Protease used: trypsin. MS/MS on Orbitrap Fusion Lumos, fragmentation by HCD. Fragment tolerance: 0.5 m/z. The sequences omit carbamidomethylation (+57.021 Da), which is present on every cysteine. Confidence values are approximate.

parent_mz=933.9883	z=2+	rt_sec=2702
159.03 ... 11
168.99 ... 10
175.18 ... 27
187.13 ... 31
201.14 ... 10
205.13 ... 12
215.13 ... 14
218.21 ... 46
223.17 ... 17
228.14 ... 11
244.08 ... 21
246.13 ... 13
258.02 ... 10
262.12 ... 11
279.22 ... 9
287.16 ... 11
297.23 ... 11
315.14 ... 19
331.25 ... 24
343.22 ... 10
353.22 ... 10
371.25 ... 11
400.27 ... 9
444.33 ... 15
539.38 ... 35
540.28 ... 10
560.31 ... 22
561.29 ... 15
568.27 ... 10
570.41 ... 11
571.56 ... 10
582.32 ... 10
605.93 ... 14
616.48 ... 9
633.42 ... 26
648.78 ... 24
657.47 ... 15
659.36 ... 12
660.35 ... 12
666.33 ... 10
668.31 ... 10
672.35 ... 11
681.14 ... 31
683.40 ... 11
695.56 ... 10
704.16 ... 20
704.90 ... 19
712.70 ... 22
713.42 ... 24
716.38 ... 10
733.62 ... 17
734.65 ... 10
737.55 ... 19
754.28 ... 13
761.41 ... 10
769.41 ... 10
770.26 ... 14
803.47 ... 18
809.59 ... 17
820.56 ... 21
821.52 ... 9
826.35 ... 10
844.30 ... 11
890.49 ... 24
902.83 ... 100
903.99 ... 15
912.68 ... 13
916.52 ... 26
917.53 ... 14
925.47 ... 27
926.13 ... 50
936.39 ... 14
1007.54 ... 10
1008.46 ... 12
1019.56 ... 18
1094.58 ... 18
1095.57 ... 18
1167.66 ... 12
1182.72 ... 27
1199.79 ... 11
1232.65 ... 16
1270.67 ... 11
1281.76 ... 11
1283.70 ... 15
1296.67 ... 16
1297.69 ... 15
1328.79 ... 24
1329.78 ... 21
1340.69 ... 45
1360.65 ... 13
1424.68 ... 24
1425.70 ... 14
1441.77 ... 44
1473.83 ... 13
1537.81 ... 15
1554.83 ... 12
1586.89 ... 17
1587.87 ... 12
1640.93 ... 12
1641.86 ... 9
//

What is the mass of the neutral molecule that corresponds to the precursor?
1865.962 Da. Working: subtract the proton mass 1.00728 from the m/z, then multiply by 2.

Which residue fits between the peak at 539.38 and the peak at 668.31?
The two peaks differ by 128.93; this matches glutamate (E), residue mass 129.04.

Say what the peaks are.
y1 = 175.18, b2 = 228.14, y2 = 262.12, a3 = 297.23, b5 = 539.38, b5 M+1 = 540.28, b6 = 668.31, y14++ = 820.56, b8 = 912.68, y10-NH3 = 1182.72, y10 = 1199.79, b11 = 1270.67, y11 = 1328.79, y11 M+1 = 1329.78

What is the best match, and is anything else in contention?
RAPVDEFPVCVHVVSR, 99%

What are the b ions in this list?
b2, b5, b6, b8 and b11.

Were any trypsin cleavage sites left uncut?
The count is 1, after R1.

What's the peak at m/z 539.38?
The m/z 539.38 peak is b5, meaning the first 5 residues (RAPVD), charge 1+.